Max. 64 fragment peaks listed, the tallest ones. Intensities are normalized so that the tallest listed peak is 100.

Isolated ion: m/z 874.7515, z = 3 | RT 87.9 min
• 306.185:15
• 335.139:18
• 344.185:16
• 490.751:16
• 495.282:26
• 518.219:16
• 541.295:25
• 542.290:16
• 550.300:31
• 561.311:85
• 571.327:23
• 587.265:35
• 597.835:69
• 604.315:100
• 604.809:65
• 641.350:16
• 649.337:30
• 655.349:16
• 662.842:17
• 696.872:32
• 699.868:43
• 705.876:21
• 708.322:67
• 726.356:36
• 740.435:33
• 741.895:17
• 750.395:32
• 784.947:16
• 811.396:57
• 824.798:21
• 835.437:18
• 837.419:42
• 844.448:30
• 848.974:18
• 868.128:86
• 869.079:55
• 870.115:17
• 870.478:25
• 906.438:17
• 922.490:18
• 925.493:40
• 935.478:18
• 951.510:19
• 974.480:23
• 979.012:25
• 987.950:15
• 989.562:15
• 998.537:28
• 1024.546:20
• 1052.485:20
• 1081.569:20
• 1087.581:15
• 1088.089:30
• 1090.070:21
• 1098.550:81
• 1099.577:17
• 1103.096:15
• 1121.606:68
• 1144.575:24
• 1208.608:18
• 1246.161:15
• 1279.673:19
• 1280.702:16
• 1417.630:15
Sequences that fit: no peptide assigned
Observed mass: 2621.233 Da

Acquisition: The sample analysed here came from Adineta vaga. Digest: trypsin. For these measurements the instrument was timsTOF Pro.